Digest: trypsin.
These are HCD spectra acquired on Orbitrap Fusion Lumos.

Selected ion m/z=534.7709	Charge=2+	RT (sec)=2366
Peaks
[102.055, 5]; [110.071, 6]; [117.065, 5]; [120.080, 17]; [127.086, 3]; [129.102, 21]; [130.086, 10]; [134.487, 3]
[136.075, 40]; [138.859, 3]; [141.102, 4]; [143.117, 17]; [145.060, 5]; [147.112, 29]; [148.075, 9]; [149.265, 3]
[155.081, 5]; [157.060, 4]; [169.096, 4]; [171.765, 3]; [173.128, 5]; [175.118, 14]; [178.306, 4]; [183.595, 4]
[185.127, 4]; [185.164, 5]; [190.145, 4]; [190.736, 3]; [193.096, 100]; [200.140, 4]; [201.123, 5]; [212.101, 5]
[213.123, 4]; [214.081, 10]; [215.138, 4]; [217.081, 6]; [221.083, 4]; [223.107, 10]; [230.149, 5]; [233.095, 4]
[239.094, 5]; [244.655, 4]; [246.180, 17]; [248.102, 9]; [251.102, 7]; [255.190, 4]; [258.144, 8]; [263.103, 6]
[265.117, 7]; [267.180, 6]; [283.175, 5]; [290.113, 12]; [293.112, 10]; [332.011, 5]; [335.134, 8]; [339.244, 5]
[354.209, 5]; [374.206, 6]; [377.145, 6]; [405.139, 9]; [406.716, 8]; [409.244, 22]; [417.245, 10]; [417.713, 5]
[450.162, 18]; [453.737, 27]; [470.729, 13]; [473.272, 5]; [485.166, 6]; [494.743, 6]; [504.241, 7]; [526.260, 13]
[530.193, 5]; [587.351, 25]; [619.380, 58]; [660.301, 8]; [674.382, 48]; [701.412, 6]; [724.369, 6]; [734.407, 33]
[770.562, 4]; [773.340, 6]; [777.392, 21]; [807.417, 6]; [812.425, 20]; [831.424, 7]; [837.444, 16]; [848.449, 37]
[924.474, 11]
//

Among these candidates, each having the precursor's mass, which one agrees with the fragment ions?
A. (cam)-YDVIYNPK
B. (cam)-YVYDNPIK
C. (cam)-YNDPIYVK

The answer is C.

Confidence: fairly confident, 90%
Interpreted peaks:
147.112  y1
246.180  y2
409.244  y3
619.380  y5
734.407  y6
848.449  y7
335.134  b2
450.162  b3
660.301  b5
129.102  y1-18
130.086  y1-17
831.424  y7-17
193.096  a1
526.260  precursor-17^2
374.206  int(PIY)
473.272  int(PIYV)
136.075  immonium Y